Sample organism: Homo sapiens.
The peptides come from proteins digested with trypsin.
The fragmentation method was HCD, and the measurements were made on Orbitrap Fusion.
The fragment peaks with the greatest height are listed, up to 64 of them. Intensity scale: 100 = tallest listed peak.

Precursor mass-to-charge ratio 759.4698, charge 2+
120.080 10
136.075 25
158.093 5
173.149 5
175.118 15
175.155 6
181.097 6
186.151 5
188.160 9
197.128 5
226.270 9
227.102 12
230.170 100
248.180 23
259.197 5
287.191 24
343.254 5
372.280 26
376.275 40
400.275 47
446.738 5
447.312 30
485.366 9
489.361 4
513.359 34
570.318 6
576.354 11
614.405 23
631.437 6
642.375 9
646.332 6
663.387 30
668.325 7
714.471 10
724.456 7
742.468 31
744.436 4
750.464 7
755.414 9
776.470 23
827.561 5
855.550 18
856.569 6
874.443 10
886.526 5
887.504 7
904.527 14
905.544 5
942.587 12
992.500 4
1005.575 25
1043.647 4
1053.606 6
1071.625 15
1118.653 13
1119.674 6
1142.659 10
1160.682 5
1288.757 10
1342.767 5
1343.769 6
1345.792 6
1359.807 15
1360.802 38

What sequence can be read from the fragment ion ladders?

Precursor (2+) at m/z 759.4698: neutral mass 1516.925 Da.

Here is the y series, read from the C-terminus and starting from water plus a proton (19.018):
y1 376.275: +357.257 = K(+229.16)
y2 447.312: +71.037 = A
y3 576.354: +129.042 = E
y4 663.387: +87.033 = S
y5 776.470: +113.083 = L/I
y6 904.527: +128.057 = Q
y7 1005.575: +101.048 = T
y8 1118.653: +113.078 = L/I
Subtracting the last y ion from MH+: 399.28 = a gap consistent with A + V, or G + L/I, after taking off the terminal +229.16

b ladder from the N-terminus, baseline proton = 1.007:
b1 287.191: +286.184 = G with the terminal +229.16
b2 400.275: +113.084 = L/I
b3 513.359: +113.084 = L/I
b4 614.405: +101.046 = T
b5 742.468: +128.063 = Q
b6 855.550: +113.082 = L/I
b7 942.587: +87.037 = S
b8 1071.625: +129.038 = E
b9 1142.659: +71.034 = A
Last b ion to MH+ minus water: 357.26 = K(+229.16)

The peptide matched here is [TMT6plex]-GLLTQLSEAK[TMT6plex]; its mass is calculated as 1516.923 Da. The ladders do not distinguish L from I.

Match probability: 0.99
Ions assigned:
230.17 → tag ion
259.20 → a1
287.19 → b1
372.28 → a2
376.28 → y1
400.28 → b2
447.31 → y2
485.37 → a3
513.36 → b3
576.35 → y3
614.41 → b4
663.39 → y4
714.47 → a5
724.46 → b5-H2O
742.47 → b5
750.46 → parent-H2O++
776.47 → y5
855.55 → b6
887.50 → y6-NH3
904.53 → y6
942.59 → b7
1005.58 → y7
1053.61 → b8-H2O
1071.63 → b8
1118.65 → y8
1142.66 → b9